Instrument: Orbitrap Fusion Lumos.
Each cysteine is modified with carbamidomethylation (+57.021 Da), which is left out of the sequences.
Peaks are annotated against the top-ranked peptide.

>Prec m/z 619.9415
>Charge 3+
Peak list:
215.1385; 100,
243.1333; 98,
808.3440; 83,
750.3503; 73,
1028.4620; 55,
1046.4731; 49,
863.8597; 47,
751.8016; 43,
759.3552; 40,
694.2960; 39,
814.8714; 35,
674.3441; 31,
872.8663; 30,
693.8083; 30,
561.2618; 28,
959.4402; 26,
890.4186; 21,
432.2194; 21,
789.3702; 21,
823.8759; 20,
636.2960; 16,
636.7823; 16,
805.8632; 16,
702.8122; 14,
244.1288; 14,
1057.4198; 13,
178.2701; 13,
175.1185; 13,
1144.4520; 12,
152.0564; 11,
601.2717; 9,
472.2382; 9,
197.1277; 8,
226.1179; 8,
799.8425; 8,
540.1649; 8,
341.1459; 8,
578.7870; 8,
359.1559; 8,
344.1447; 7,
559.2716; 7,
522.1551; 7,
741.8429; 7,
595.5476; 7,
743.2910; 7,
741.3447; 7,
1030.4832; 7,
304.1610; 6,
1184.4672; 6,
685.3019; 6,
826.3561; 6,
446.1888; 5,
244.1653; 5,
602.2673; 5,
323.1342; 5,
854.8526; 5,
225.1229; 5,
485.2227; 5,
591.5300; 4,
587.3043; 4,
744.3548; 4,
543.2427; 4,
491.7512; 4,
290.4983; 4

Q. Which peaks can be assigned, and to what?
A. 175.1185 is y(1), 304.1610 is y(2), 432.2194 is y(3), 561.2618 is y(4), 674.3441 is y(5), 789.3702 is y(6), 890.4186 is y(7), 1057.4198 is y(8), 1144.4520 is y(9), 694.2960 is y(11) 2+, 751.8016 is y(12) 2+, 808.3440 is y(13) 2+, 872.8663 is y(14) 2+, 243.1333 is b(2), 1184.4672 is b(10), 543.2427 is y(4)-H2O, 959.4402 is y(8)-H3PO4, 1046.4731 is y(9)-H3PO4, 702.8122 is y(12)-H3PO4 2+, 743.2910 is y(12)-NH3 2+, 759.3552 is y(13)-H3PO4 2+, 823.8759 is y(14)-H3PO4 2+, 863.8597 is y(14)-H2O 2+, 225.1229 is b(2)-H2O, 215.1385 is a(2), 244.1288 is internal DK, 344.1447 is internal IDD, 359.1559 is internal DDK, 446.1888 is internal DDKS, 472.2382 is internal IDDK

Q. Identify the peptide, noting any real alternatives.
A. IEIDDKSS(ph)TDLEQER
How sure: 90%
Other candidates: IEIDDKSST(ph)DLEQER - 5%
The fragments leave the site open.

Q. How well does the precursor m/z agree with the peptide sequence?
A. We calculate m/z 619.9420, so the error is -0.8 ppm.

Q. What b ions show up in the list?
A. b2 and b10.

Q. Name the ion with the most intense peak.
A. That's a(2) at m/z 215.1385, in other words the first 2 residues (IE), charge 1+, minus CO.